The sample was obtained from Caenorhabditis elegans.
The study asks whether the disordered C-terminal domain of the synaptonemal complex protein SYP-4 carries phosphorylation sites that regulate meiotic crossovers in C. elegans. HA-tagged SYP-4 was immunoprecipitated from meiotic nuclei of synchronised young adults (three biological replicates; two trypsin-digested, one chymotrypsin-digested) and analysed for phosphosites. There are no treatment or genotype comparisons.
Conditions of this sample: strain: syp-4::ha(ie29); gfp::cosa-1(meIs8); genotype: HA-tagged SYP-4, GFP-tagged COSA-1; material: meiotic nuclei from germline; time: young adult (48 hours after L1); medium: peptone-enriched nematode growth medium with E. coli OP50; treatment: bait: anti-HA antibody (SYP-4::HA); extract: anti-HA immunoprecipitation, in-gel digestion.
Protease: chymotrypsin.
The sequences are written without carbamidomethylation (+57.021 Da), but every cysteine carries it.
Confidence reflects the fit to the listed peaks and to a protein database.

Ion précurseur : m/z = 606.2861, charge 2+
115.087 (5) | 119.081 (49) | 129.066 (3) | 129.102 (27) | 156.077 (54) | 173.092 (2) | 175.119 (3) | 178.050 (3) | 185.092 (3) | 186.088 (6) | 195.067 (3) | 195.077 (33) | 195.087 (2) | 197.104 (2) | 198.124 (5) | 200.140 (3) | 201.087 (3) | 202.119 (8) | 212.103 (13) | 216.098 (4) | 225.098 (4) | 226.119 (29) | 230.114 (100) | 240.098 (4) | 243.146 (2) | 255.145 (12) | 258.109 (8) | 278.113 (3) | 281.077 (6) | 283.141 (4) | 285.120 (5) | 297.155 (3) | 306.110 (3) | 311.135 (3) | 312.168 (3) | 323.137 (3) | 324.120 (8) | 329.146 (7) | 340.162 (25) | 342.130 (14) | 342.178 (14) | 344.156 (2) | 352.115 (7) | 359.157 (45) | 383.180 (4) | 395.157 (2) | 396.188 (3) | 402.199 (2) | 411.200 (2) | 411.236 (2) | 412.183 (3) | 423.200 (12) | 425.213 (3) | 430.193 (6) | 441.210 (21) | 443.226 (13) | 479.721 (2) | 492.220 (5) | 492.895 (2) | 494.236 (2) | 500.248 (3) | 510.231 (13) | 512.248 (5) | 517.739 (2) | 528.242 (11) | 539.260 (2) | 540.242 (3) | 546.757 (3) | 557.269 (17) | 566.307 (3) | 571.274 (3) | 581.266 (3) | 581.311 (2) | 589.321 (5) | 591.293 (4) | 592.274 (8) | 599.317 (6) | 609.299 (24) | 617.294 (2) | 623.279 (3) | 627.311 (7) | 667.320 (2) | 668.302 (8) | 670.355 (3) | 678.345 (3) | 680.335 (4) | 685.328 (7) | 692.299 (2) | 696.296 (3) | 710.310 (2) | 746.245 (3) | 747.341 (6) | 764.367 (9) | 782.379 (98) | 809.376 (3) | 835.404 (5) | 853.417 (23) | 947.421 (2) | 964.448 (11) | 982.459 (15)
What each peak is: 156.077 = y1, 255.145 = y2, 342.178 = y3, 443.226 = y4, 557.269 = y5, 685.328 = y6, 782.379 = y7, 853.417 = y8, 982.459 = y9, 230.114 = b2, 359.157 = b3, 430.193 = b4, 425.213 = y4-H2O, 539.260 = y5-H2O, 540.242 = y5-NH3, 667.320 = y6-H2O, 668.302 = y6-NH3, 764.367 = y7-H2O, 383.180 = y7-NH3++, 835.404 = y8-H2O, 964.448 = y9-H2O, 546.757 = y10-H2O++, 212.103 = b2-H2O, 342.130 = b3-NH3, 412.183 = b4-H2O, 202.119 = a2, 402.199 = a4, 173.092 = int(EA-CO), 198.124 = int(PQ-CO), 201.087 = int(EA), 216.098 = int(NT), 226.119 = int(PQ), 240.098 = int(QE-H2O), 258.109 = int(QE), 297.155 = int(APQ), 311.135 = int(QEA-H2O), 329.146 = int(QEA), 340.162 = int(PQN), 344.156 = int(QNT), 411.200 = int(APQN), 441.210 = int(PQNT), 528.242 = int(PQNTS), 627.311 = int(PQNTSV)
ID: TQEAPQNTSVH (0.99)
Mods: none | Calculated monoisotopic mass: 1210.5578 Da | Error: -0.2 ppm | Explained intensity: 65% | Bond coverage: 9 of 10 | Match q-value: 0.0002 | Source protein: Lamin-1 (lmn-1, Q21443) | Residues: 390-400 | Order not shown by the fragments: T1-Q2